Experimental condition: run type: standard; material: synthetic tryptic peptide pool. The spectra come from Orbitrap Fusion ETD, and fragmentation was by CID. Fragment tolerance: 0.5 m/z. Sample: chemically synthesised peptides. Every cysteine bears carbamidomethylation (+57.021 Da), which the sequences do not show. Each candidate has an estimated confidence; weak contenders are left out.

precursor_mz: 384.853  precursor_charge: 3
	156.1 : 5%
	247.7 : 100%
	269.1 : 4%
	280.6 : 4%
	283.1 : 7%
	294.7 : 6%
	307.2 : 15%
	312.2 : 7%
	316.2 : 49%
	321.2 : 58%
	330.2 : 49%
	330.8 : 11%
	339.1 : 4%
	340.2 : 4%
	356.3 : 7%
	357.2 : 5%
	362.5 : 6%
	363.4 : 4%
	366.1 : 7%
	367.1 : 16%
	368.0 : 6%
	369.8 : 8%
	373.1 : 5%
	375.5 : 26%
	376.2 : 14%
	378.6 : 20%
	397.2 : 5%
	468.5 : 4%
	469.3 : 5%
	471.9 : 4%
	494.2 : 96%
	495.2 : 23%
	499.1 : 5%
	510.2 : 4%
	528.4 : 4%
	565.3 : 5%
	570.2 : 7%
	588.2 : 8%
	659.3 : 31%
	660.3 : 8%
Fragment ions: [(156.1, "y(1) +H"), (269.1, "y(2) +L"), (397.2, "y(3) +Q"), (494.2, "y(4) +P"), (247.7, "y(4) 2+"), (565.3, "y(5) +A"), (283.1, "y(5) 2+"), (588.2, "b(5)"), (294.7, "b(5) 2+"), (659.3, "b(6) +A"), (330.2, "b(6) 2+"), (378.6, "b(7) 2+ +P"), (570.2, "b(5)-H2O"), (321.2, "b(6)-H2O 2+"), (369.8, "b(7)-H2O 2+"), (495.2, "y(4) 13C"), (660.3, "b(6) 13C")]
Proposed peptides:
1) SEHYAAPQLH (99%)
Explained intensity: 67%
Termini: one end was not made by the enzyme
Stretches of unproven order: S1-A5